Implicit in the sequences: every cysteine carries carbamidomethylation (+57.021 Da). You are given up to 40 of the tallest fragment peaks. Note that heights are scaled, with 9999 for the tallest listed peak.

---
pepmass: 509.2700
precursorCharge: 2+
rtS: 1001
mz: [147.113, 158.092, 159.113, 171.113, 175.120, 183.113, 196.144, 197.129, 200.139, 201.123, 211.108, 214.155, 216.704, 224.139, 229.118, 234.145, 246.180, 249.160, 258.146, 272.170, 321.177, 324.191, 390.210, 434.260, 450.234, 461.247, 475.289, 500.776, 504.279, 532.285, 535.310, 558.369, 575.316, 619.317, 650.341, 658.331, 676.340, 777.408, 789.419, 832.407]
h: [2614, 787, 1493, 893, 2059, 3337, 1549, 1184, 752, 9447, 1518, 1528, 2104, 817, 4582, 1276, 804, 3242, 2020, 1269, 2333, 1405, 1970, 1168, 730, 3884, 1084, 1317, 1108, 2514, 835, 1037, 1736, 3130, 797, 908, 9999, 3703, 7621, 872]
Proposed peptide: EVLGSAASGAR
Confidence: 99%
Other possibilities: -
Modifications: none; Share of listed intensity explained: 58%; Cleavages seen: 7 of 10; Protein: Calcium dependent secretion activator (CADPS, A0A3Q1M9W5); Protein positions: 22-32; Protein's organism: Bos taurus; Observed mass: 1016.525 Da; Order taken from the database: E1-V2, S8-A10
Peak identities: [(158.092, "y1-NH3"), (171.113, "LG internal"), (175.120, "y1"), (201.123, "a2"), (211.108, "b2-H2O"), (229.118, "b2"), (258.146, "LGS internal"), (324.191, "b3-H2O"), (390.210, "y4"), (461.247, "y5"), (532.285, "y6"), (619.317, "y7"), (658.331, "y8-H2O"), (676.340, "y8"), (789.419, "y9")]

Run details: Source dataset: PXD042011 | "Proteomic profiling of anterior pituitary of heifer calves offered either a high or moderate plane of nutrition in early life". The analysed material came from Bos taurus. Experimental condition: material: anterior pituitary; time: 21 weeks of age. The digestion used trypsin. For these measurements the instrument was Q Exactive HF and fragmentation was done by HCD.